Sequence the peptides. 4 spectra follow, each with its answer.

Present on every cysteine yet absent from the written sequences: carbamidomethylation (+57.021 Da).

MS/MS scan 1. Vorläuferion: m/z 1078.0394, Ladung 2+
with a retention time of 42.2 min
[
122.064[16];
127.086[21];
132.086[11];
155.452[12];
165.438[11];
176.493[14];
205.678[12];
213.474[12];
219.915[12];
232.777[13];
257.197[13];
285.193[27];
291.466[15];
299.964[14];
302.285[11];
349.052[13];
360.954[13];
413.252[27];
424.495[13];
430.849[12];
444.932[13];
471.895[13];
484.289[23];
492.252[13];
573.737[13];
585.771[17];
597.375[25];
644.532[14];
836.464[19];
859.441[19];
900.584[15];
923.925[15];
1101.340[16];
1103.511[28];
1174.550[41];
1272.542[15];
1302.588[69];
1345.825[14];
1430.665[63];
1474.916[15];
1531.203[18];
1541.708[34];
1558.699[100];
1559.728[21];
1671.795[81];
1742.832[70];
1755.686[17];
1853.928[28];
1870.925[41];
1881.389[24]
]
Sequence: (carb)-KIQALQQQADEAEDRAQGL - fairly high, 85% or K(carb)IQALQQQADEAEDRAQGL - very low, 10%
Localization is not certain.
Modifications: carbamylation on the N-terminus
Source protein: Tropomyosin alpha-4 chain (TPM4, P67936)
Fragment ions, taking the likeliest candidate: 257.197 = a2+, 285.193 = b2+, 413.252 = b3+, 484.289 = b4+, 597.375 = b5+, 836.464 = b7-NH3+, 859.441 = y8+, 1103.511 = y10+, 1174.550 = y11+, 1302.588 = y12+, 1430.665 = y13+, 1541.708 = y14-NH3+, 1558.699 = y14+, 1671.795 = y15+, 1742.832 = y16+, 1870.925 = y17+

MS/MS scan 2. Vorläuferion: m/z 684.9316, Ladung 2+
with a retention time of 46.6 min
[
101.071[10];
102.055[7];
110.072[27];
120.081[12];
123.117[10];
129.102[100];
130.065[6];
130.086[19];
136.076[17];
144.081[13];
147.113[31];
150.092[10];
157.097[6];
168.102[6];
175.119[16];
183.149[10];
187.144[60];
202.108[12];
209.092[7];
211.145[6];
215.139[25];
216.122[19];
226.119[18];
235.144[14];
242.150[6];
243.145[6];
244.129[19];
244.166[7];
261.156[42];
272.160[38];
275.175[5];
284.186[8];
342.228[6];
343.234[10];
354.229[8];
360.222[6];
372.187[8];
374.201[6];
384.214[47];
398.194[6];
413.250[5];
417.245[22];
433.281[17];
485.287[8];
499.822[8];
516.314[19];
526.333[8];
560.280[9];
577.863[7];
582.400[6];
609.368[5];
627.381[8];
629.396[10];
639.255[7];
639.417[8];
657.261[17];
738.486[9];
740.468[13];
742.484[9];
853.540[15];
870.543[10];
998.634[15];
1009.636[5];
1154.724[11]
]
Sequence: TLGVKQLIVGVNK - high, 99%
Modifications: none
Fragment ions: 101.071 = imm Q, 129.102 = y1-H2O+, 130.086 = y1-NH3+, 147.113 = y1+, 157.097 = internal GV, 187.144 = a2+, 215.139 = b2+, 242.150 = internal QL, 243.145 = y2-H2O+, 244.129 = y2-NH3+, 244.166 = a3+, 261.156 = y2+, 272.160 = b3+, 360.222 = y3+, 413.250 = internal GVKQ, 417.245 = y4+, 499.822 = y9++, 516.314 = y5+, 577.863 = y11++, 609.368 = b6-H2O+, 627.381 = b6+, 629.396 = y6+, 740.468 = b7+, 742.484 = y7+, 853.540 = b8+, 870.543 = y8+, 998.634 = y9+, 1009.636 = b10+, 1154.724 = y11+

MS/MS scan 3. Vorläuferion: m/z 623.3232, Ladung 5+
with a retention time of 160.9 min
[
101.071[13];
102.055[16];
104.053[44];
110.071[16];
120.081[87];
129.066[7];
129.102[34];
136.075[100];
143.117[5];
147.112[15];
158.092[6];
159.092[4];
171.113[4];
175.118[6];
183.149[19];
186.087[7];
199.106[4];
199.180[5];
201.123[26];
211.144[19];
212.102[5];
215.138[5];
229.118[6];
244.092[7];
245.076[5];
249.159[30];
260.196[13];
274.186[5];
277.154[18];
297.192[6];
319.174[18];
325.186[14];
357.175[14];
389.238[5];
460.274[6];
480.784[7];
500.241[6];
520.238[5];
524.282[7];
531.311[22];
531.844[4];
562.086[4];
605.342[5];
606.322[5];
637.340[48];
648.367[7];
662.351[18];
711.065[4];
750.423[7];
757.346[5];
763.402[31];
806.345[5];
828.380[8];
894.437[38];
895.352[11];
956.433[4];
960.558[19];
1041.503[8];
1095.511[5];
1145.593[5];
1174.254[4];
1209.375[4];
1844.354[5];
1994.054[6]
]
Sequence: SLGIPFLETSAKNATNVEQAFMTMAAEIK - fairly high, 90%
Modifications: none
Fragment ions: 101.071 = imm Q, 102.055 = imm E, 104.053 = imm M, 120.081 = imm F, 129.102 = y1-H2O+, 147.112 = y1+, 201.123 = b2+, 260.196 = y2+, 357.175 = internal VEQ, 389.238 = y3+, 460.274 = y4+, 531.311 = y5+, 662.351 = y6+, 763.402 = y7+, 894.437 = y8+, 1041.503 = y9+, 1095.511 = y10-NH3+

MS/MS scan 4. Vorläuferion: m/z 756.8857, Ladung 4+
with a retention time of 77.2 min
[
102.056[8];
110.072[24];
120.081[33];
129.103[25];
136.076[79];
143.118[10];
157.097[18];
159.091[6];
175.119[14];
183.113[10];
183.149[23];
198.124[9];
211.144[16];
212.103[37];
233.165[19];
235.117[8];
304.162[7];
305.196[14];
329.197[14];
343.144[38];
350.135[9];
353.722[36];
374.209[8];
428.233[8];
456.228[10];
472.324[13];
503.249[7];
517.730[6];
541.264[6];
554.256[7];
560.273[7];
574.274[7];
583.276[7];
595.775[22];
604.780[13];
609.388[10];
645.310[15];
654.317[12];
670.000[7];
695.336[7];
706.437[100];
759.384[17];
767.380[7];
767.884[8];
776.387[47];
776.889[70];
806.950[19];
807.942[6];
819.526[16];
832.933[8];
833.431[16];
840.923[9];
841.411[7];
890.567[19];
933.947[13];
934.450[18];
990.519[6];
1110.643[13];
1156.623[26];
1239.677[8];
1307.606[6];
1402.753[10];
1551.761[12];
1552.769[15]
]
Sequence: (carb)-GIVMDSGDGVTHTVPIYEGYALPHAILR - fairly high, 90%
Modifications: carbamylation on the N-terminus
Fragment ions: 102.056 = imm E, 110.072 = imm H, 136.076 = imm Y, 175.119 = y1+, 305.196 = y5++, 350.135 = internal YEG, 353.722 = y6++, 374.209 = internal PIY, 472.324 = y4+, 503.249 = internal PIYE, 560.273 = internal PIYEG, 609.388 = y5+, 706.437 = y6+, 806.950 = y14++, 819.526 = y7+, 890.567 = y8+, 1110.643 = y10+, 1239.677 = y11+, 1402.753 = y12+

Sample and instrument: Biological source: Homo sapiens. Tandem mass spectra were obtained by HCD.